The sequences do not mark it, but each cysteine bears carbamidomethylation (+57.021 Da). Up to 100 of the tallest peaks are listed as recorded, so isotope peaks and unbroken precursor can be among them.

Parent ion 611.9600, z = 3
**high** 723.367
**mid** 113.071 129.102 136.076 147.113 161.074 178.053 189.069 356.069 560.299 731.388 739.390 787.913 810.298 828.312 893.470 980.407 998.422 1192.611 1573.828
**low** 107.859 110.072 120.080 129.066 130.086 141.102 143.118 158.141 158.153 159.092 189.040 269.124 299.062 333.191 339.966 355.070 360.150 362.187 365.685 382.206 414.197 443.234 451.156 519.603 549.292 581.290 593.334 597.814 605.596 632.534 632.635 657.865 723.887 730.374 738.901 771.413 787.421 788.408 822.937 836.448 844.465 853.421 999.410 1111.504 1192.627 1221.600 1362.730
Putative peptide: EDSHPFDLGLYNEAVK
Certainty: probable, 90%
Runners-up: -
Modifications: none; Elemental formula: C82H120N20O28; Calculated monoisotopic mass: 1832.8581 Da; Error: +0.0 ppm; From protein: Replication protein A 14 kDa subunit (RPA3, P35244)
Assigned peaks: 147.113 -> y1 +K; 560.299 -> y5; 723.367 -> y6 +Y; 362.187 -> y6++; 836.448 -> y7 +L; 893.470 -> y8 +G; 828.312 -> b7; 998.422 -> b9 +LG; 1111.504 -> b10 +L; 129.102 -> y1-H2O; 130.086 -> y1-NH3; 451.156 -> b4-H2O; 810.298 -> b7-H2O; 980.407 -> b9-H2O; 414.197 -> internal NEAV; 110.072 -> imm H; 120.080 -> imm F; 136.076 -> imm Y

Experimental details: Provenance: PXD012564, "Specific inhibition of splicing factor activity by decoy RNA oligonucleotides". The sample was obtained from Homo sapiens. On-bead trypsin digestion of oligonucleotide pull-downs (DTT reduction, iodoacetamide alkylation in urea), C18 stage-tip desalting; nano-UPLC (Easy-nLC1000) with a 240-min gradient on a Q Exactive Plus, HCD; MaxQuant/Perseus label-free analysis. Enzymatic digestion was performed using trypsin. Where isotope peaks gave a fragment's charge, it was converted to its singly charged m/z.